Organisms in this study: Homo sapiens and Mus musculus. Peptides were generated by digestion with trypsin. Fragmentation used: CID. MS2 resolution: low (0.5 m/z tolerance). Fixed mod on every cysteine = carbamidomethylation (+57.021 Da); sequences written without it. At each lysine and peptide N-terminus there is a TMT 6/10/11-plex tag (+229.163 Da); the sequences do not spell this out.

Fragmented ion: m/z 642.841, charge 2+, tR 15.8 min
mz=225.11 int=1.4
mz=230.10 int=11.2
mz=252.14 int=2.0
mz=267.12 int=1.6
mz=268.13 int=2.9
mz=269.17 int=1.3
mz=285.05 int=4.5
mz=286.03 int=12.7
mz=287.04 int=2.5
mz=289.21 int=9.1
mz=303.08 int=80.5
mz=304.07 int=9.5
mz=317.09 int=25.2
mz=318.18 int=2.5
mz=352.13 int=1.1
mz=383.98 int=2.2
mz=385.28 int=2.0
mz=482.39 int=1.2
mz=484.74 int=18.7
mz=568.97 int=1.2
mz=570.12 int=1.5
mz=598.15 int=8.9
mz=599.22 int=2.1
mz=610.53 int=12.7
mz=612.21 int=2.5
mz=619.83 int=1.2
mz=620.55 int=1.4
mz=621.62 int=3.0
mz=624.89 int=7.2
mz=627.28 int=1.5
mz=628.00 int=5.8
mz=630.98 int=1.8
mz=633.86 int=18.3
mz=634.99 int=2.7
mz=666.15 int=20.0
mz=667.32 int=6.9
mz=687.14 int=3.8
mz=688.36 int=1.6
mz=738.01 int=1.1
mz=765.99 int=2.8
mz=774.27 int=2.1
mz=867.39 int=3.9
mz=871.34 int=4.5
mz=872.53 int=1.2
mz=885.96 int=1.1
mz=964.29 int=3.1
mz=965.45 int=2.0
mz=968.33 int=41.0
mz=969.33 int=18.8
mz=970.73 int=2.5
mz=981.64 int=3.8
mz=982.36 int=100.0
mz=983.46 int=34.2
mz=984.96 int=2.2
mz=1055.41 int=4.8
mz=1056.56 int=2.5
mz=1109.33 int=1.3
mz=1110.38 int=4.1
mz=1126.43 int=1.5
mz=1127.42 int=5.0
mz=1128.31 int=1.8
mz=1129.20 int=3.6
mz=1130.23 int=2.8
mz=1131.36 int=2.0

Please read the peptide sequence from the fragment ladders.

Precursor m/z 642.841 at 2+ works out to 1283.667 Da neutral mass.

y series from the C-terminal end, starting value H2O + H+ (19.018):
y2 303.08: +284.06 = a gap that may be F + H, or H + M(+15.99), or Q + R (this step gives no order)
y 687.14: +384.06 = a gap that this step does not resolve
y 774.27: +87.13 = S
y 871.34: +97.07 = P
y 968.33: +96.99 = P
Delta mass, final y ion to intact peptide (MH+): 316.34 = S with the terminal +229.16

The b series is read from the N-terminus and starts from a proton (1.007):
b1 317.09: +316.08 = S with the terminal +229.16
b 598.15: +281.06 = a gap that this step does not resolve
b 867.39: +269.24 = a gap that may be L/I + R (this step gives no order)
b 982.36: +114.97 = D
b 1110.38: +128.02 = Q
MH+ less water exceeds the last b ion by 156.28, corresponding to R

So far the sequence reads SPPS[gap 269.24]DQR, with masses in place of the unread parts.

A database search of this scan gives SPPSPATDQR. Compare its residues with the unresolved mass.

269.24: PAT, 269.138 by calculation
Total: 1283.667 Da calculated, 1283.667 Da from the precursor.

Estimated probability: 99%
Annotation:
y2 303.08
y6 687.14
y7 774.27
y8 871.34
y9 968.33
y9^2 484.74
b1 317.09
b4 598.15
b7 867.39
b8 982.36
b9 1110.38
y2-H2O 285.05
y2-NH3 286.03
b8-H2O 964.29
a1 289.21
precursor-H2O^2 633.86
b4 13C 599.22
y8 13C 872.53
b8-H2O 13C 965.45
y9 13C 969.33
b8 13C 983.46